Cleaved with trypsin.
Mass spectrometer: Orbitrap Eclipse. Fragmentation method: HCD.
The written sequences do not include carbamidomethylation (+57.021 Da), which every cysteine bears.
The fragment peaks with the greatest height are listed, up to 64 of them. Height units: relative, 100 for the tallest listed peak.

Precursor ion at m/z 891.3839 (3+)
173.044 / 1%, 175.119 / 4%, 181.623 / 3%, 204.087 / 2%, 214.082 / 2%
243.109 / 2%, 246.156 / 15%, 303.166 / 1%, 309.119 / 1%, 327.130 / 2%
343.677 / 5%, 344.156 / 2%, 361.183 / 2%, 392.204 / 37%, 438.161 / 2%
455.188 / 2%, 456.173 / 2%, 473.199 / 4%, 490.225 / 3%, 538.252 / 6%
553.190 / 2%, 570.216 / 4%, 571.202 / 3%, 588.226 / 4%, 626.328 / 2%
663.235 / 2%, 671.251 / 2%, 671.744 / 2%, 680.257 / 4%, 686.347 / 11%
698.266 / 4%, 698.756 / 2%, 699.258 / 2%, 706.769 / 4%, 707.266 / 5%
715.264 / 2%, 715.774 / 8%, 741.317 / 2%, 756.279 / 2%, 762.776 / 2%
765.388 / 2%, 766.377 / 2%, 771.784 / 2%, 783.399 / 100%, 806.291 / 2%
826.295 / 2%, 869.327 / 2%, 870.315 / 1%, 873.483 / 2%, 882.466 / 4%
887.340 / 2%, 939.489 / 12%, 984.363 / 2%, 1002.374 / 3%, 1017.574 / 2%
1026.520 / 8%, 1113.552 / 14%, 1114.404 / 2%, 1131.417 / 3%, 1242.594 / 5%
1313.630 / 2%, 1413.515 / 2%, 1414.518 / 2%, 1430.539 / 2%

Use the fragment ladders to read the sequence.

For the precursor at m/z 891.3839 in charge state 3+, the neutral mass is 2671.130 Da.

Starting from water plus a proton (19.018), the y series reads from the C-terminus:
y1 175.119: +156.101 = R
y2 246.156: +71.037 = A
y3 361.183: +115.027 = D
y4 490.225: +129.042 = E
y6 686.347: +196.122 = a gap that fits P + V (order open)
y7 783.399: +97.052 = P
y8 882.466: +99.067 = V
y9 939.489: +57.023 = G
y10 1026.520: +87.031 = S
y11 1113.552: +87.032 = S
y12 1242.594: +129.042 = E
y13 1313.630: +71.036 = A
MH+ exceeds the last y ion by 1358.51, corresponding to a gap, left open

b series, read from the N-terminus, beginning at a proton (1.007):
b2 243.109: +242.102 = a gap that fits N + Q (order open)
b3 344.156: +101.047 = T
b4 473.199: +129.043 = E
b5 588.226: +115.027 = D
b ion 1002.374: +414.148 = a gap, left open
b ion 1131.417: +129.043 = E
b ion 1430.539: +299.122 = a gap, left open

Joining the ladders at b 1131.417 and y 1313.630: 228.10 = a gap that fits D + L/I, or E + V, or M + P, or N + N (order open)

So far the sequence reads [242.102 Da]TED[414.148 Da]E[228.10 Da]AESSGVP[196.122 Da]EDAR, with masses in place of the unread parts.

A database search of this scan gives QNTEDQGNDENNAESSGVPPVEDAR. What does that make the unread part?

QN weighs 242.102, for the gap of 242.102.
QGND weighs 414.150, for the gap of 414.148.
NN weighs 228.086, for the gap of 228.10.
PV weighs 196.121, for the gap of 196.122.
The peptide's calculated mass is 2671.123 Da.

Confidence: secure, 99%
Marked peaks: 175.12 = y(1), 243.11 = b(2), 246.16 = y(2), 327.13 = b(3)-NH3, 343.68 = y(6)^2+, 344.16 = b(3), 361.18 = y(3), 392.20 = y(7)^2+, 455.19 = b(4)-H2O, 456.17 = b(4)-NH3, 473.20 = b(4), 490.23 = y(4), 538.25 = internal-PPVED, 570.22 = b(5)-H2O, 571.20 = b(5)-NH3, 588.23 = b(5), 686.35 = y(6), 699.26 = b(6)-NH3, 756.28 = b(7)-NH3, 765.39 = y(7)-H2O, 766.38 = y(7)-NH3, 783.40 = y(7), 870.32 = b(8)-NH3, 882.47 = y(8), 939.49 = y(9), 984.36 = b(9)-H2O, 1002.37 = b(9), 1026.52 = y(10), 1113.55 = y(11), 1131.42 = b(10), 1242.59 = y(12), 1313.63 = y(13), 1413.52 = b(13)-NH3, 1414.52 = b(13)-NH3 isotope, 1430.54 = b(13)